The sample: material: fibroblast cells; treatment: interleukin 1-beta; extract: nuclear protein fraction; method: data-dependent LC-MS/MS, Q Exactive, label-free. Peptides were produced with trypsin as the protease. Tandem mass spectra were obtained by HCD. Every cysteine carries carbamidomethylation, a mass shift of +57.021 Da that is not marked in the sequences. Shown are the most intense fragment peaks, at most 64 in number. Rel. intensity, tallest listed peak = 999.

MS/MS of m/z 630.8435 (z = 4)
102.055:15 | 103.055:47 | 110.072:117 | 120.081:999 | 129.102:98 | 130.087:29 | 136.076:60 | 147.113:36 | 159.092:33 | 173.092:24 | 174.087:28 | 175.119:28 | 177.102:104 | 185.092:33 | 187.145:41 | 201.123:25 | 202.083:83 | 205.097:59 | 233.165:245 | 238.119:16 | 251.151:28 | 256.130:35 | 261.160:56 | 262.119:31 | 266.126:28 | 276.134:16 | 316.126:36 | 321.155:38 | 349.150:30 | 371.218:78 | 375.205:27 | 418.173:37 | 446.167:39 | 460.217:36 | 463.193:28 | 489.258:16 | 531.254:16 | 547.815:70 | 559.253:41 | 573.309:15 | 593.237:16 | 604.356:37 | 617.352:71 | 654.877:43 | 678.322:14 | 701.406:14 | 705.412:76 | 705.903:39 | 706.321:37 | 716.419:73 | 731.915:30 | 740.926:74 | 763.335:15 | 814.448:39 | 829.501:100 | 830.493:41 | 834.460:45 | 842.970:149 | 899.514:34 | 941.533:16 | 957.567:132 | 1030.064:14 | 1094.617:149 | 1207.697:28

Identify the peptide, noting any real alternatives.
FLNSGGFIGFATTIHQIVRQWK - 0.99

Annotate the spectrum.
* 147.11 = y1
* 617.35 = y4
* 716.42 = y5
* 829.50 = y6
* 957.57 = y7
* 1094.62 = y8
* 547.82 = y8^2
* 1207.70 = y9
* 604.36 = y9^2
* 654.88 = y10^2
* 705.41 = y11^2
* 740.93 = y12^2
* 814.45 = y13^2
* 842.97 = y14^2
* 899.51 = y15^2
* 1030.06 = y18^2
* 261.16 = b2
* 375.21 = b3
* 129.10 = y1-H2O
* 130.09 = y1-NH3
* 731.92 = y12-H2O^2
* 834.46 = y14-NH3^2
* 559.25 = b6-NH3
* 706.32 = b7-NH3
* 233.17 = a2
* 173.09 = int(AT)
* 174.09 = int(NS-CO)
* 177.10 = int(GF-CO)
* 202.08 = int(NS)
* 205.10 = int(GF)
* 251.15 = int(IH)
* 262.12 = int(GGF)
* 266.13 = int(HQ)
* 276.13 = int(GFA)
* 316.13 = int(NSGG)
* 349.15 = int(SGGF)
* 110.07 = immonium H
* 120.08 = immonium F
* 159.09 = immonium W

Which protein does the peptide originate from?
Multifunctional procollagen lysine hydroxylase and glycosyltransferase LH3 (PLOD3, O60568), residues 163 to 184.

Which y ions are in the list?
y1, y4, y5, y6, y7, y8, y9, y10, y11, y12, y13, y14, y15 and y18.